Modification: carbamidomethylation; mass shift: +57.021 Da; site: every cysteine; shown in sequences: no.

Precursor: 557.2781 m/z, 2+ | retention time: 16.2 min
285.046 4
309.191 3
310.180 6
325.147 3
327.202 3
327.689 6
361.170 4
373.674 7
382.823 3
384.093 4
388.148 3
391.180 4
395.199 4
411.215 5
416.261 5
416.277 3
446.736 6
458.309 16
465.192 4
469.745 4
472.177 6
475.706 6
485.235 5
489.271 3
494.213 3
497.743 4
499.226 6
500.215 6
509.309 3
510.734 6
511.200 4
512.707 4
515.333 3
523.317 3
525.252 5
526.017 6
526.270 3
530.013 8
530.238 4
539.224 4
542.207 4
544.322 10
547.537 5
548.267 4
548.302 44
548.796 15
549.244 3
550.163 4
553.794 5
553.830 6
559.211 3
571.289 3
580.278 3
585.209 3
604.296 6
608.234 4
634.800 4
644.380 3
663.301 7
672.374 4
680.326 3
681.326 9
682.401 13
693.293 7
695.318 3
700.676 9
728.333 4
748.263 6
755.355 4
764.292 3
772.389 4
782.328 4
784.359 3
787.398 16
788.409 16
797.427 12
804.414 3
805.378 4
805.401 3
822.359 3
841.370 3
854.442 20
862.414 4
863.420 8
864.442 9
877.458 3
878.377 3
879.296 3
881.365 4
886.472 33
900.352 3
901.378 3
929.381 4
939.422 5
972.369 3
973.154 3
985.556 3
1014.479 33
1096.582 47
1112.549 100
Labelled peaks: 458.31 = y_4, 682.40 = y_6 +SH, 797.43 = y_7 +N(deam), 854.44 = y_8 +G, 1014.48 = y_9 +C, 499.23 = y_9-NH3^2, 548.27 = precursor-H2O^2
Putative peptide: VCGN(deam)SHGLIR
Match confidence: strong, 85%
Molecular formula: C45H76N16O15S
Backbone bonds with an ion: 5 of 9
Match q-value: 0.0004

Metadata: The sample material stems from Arabidopsis thaliana. Cleavage enzyme: trypsin. The measurements were made on timsTOF Pro 2.